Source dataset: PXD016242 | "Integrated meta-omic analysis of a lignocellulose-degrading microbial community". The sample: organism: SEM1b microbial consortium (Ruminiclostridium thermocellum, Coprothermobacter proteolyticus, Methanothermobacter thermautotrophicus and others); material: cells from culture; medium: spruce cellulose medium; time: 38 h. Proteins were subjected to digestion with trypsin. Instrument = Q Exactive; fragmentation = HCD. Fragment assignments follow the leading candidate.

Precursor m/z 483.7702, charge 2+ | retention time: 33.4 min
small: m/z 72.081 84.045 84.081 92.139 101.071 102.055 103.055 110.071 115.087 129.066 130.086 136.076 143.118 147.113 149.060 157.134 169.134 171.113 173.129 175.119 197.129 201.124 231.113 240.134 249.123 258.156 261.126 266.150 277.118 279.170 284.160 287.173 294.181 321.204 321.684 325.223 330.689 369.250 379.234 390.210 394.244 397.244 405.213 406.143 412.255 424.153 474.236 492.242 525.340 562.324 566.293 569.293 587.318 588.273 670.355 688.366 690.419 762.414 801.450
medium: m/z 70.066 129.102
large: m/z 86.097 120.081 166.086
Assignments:
  120.081 immonium F
  86.097 immonium L/I
  166.086 y1
  70.066 immonium P
  84.081 immonium K-NH3
  169.134 internal PV-CO
  249.123 a2
  72.081 immonium V
  173.129 internal SL-CO
  688.366 b6
  284.160 internal PVS
  84.045 immonium E-H2O
  197.129 internal PV
  277.118 b2
  670.355 b6-H2O
  102.055 immonium E
  397.244 internal PVSL
  412.255 internal KPVS
  279.170 y2
  690.419 y6
  201.124 internal SL
  801.450 b7
  266.150 internal PVS-H2O
  562.324 y5
  325.223 internal KPV
  405.213 b3
Candidates:
* FEKPVSLF 0.80
* other 0.20
Precursor neutral mass: 965.526 Da